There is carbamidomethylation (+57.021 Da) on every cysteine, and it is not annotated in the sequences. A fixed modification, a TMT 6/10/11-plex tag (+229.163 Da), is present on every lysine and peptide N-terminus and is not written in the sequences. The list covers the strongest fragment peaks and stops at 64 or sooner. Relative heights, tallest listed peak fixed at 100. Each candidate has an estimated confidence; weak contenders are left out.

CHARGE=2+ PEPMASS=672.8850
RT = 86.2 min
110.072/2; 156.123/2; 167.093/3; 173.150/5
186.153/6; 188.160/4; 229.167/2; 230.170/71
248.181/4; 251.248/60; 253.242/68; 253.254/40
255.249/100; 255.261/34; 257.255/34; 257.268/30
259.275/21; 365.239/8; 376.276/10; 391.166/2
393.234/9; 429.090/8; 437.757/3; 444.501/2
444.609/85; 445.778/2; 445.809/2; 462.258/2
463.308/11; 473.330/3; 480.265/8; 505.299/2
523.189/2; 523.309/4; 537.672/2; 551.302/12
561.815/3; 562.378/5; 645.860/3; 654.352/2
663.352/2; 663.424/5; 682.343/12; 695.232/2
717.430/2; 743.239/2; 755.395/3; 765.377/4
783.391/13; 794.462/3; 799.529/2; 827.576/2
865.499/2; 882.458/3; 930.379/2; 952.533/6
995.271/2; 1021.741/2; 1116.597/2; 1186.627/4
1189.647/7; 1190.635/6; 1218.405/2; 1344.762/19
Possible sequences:
1. YSAMTVSK, 90%
PTMs: only the fixed ones
Chemical formula: C54[13C]8H103N11[15N]2O17S
Precursor error: +2.2 ppm
Bonds covered: 7 of 7
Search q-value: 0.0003
Protein: Adenosylhomocysteinase like 1 (A0A3Q2CCV2)
Protein's organism: Cyprinodon variegatus
Identified fragments: {"230.170": "cleaved tag", "365.239": "a1", "376.276": "y1", "393.234": "b1", "462.258": "b2-H2O", "463.308": "y2", "480.265": "b2", "523.309": "a3", "551.302": "b3", "562.378": "y3", "654.352": "a4", "663.424": "y4", "682.343": "b4", "755.395": "a5", "765.377": "b5-H2O", "783.391": "b5", "794.462": "y5", "865.499": "y6", "882.458": "b6", "952.533": "y7", "1344.762": "prec"}

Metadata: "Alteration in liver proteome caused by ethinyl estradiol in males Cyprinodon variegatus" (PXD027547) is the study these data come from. organism=Cyprinodon variegatus. Conditions of this sample: run type: fraction series; material: liver; sex: male; TMT mix: 5 ethinyl estradiol 100 ng/L pools and 5 solvent control (DMSO) pools; time: 7 days exposure. The proteins were cleaved with trypsin. The instrument in this experiment was LTQ Orbitrap Elite.